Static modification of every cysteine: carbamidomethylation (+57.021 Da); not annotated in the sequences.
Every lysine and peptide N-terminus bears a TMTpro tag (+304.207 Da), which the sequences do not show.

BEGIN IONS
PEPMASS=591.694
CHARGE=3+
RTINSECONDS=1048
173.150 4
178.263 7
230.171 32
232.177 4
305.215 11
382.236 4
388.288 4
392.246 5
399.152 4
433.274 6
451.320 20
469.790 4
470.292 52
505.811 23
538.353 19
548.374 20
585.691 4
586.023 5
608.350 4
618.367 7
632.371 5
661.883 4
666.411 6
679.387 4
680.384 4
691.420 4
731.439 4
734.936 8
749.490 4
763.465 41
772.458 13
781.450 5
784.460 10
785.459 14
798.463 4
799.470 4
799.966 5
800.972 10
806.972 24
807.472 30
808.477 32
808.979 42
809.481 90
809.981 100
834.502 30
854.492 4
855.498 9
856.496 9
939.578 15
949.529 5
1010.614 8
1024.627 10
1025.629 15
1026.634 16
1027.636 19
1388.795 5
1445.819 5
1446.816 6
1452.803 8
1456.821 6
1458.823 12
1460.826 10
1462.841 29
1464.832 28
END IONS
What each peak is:
y(1)+ +K: 451.320
y(2)+ +S: 538.353
y(3)+ +Q: 666.411
y(4)+ +P: 763.465
y(4)++: 382.236
y(5)+ +A: 834.502
y(6)+ +D: 949.529
y(7)++ +K: 691.420
b(1)+ +S: 392.246
b(3)+ +KD: 939.578
b(3)++: 470.292
b(4)+ +A: 1010.614
b(4)++: 505.811
b(6)++ +PQ: 618.367
b(7)++ +S: 661.883
p-H2O+++: 585.691
p-NH3+++: 586.023
tag ion: 305.215
First choice: SKDAPQSK
Match confidence: almost certain, 99%
Theoretical neutral mass: 1772.0614 Da | Cleavages seen: 7 of 7 | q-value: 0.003 | From protein: 2,4-dienoyl-CoA reductase [(3E)-enoyl-CoA-producing], mitochondrial (Decr1, Q9CQ62) | Neutral mass: 1772.060 Da | Cleavage: one end was not made by the enzyme | Order not fixed by the main ion series: none

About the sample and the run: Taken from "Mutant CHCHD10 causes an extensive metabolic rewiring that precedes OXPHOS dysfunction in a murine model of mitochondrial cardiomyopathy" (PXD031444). The material is from Mus musculus. The sample: material: heart. Proteins were subjected to digestion with trypsin. Spectra were acquired by HCD fragmentation; the instrument was Orbitrap Fusion Lumos.